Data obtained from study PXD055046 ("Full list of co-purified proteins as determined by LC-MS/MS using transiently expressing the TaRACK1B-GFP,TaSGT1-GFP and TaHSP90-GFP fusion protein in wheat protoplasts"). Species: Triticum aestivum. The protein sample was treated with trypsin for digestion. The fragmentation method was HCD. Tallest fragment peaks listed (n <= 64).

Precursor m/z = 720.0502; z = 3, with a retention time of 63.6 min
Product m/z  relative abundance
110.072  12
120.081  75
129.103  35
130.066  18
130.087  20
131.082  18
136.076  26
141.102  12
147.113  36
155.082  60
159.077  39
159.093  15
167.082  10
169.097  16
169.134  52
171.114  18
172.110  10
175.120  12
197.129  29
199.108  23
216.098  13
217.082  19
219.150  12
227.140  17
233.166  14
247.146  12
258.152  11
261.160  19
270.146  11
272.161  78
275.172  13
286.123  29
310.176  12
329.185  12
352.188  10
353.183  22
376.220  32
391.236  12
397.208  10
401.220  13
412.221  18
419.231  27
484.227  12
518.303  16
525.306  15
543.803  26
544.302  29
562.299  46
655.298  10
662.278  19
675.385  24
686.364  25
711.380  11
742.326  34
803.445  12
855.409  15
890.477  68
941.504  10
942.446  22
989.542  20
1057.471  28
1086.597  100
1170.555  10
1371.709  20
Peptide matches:
#1 SALFVAPTPGMPVSQIWTQK - 99%
Modified residues: none | Molecular formula: C100H156N24O27S | Error: -0.2 ppm | Bonds covered: 15 of 19
Interpreted peaks: y1+ +K = 147.11, y2+ +Q = 275.17, y3+ +T = 376.22, y4+ +W = 562.30, y5+ +I = 675.39, y6+ +Q = 803.45, y7+ +S = 890.48, y8+ +V = 989.54, y9+ +P = 1086.60, y9++ = 543.80, y12+ +PGM = 1371.71, y12++ = 686.36, b2+ +SA = 159.08, b3+ +L = 272.16, b4+ +F = 419.23, b5+ +V = 518.30, b10+ = 941.50, y1-H2O+ = 129.10, y1-NH3+ = 130.09, b4-H2O+ = 401.22, a2+ = 131.08, a4+ = 391.24, internal AP-CO = 141.10, internal PG = 155.08, internal AP = 169.10, internal PV-CO = 169.13, internal VA = 171.11, internal PV = 197.13, internal PT = 199.11, internal SQ = 216.10, internal FV-CO = 219.15, internal LF-CO = 233.17, internal FV = 247.15, internal LF = 261.16, internal APT = 270.15, internal PGM = 286.12, internal SQI = 329.19, internal PTPG = 353.18, internal PVSQ = 412.22, internal PTPGM = 484.23, internal PVSQI = 525.31, internal PVSQIW = 711.38, immonium F = 120.08, immonium W = 159.09, y9++ 13C = 544.30
Apparently also in the isolation window: QAFDEAISELDSLSEESYK (3+, m/z 721.00): y2+ = 310.18, y3+ = 397.21, y5+ = 655.30, b6+ = 662.28, y6+ = 742.33, y7+ = 855.41, y8+ = 942.45, y9+ = 1057.47, y10+ = 1170.56